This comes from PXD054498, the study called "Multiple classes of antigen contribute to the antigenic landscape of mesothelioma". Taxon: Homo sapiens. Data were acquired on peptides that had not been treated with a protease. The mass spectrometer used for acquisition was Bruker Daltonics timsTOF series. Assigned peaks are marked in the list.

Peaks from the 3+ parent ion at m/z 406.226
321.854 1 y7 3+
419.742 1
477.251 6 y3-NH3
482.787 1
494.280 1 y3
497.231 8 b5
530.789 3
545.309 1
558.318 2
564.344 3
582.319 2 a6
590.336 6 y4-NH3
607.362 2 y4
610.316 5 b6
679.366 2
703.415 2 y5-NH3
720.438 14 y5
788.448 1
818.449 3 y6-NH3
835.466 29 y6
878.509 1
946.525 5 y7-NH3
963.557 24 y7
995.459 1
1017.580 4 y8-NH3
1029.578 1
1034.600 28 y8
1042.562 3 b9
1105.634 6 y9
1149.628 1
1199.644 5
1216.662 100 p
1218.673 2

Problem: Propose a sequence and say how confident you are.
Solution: {"(pyro)-QAAKDLLYRR": 0.99}